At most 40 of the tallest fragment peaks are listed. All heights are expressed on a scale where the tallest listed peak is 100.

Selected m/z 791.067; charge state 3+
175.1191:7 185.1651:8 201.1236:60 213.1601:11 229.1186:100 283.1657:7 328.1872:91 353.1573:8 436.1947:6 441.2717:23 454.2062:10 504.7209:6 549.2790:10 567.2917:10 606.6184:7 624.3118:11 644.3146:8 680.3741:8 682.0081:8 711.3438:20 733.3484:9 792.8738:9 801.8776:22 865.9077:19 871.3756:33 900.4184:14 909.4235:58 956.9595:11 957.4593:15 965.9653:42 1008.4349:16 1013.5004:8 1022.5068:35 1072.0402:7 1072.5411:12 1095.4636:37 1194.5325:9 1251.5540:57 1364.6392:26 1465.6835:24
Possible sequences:
#1 DLVLLSGAHTIGVSHC[+57.0215]SSFTNR (0.99)
Formula: C101H163N31O33S; Matched intensity: 93%; Backbone bonds with an ion: 16 of 21; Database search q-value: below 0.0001
Ions assigned: y(1) (175.1191) | y(5) (624.3118) | y(6) (711.3438) | y(7) (871.3756) | y(7)^2 (436.1947) | y(8) (1008.4349) | y(8)^2 (504.7209) | y(9) (1095.4636) | y(10) (1194.5325) | y(11) (1251.5540) | y(12) (1364.6392) | y(13) (1465.6835) | y(13)^2 (733.3484) | y(14)^2 (801.8776) | y(16)^2 (865.9077) | y(17)^2 (909.4235) | y(18)^2 (965.9653) | y(19)^2 (1022.5068) | y(19)^3 (682.0081) | y(20)^2 (1072.0402) | b(2) (229.1186) | b(3) (328.1872) | b(4) (441.2717) | y(14)-H2O^2 (792.8738) | y(17)-H2O^2 (900.4184) | y(18)-H2O^2 (956.9595) | y(18)-NH3^2 (957.4593) | y(19)-H2O^2 (1013.5004) | a(2) (201.1236) | internal LV-CO (185.1651) | internal LV (213.1601) | internal SGAH (353.1573) | y(20)^2 13C (1072.5411)

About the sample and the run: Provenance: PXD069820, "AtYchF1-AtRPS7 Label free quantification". The analysed material came from Arabidopsis thaliana. Protein digestion was performed with trypsin. Fragment spectra were generated by HCD and measured on Orbitrap Fusion Lumos.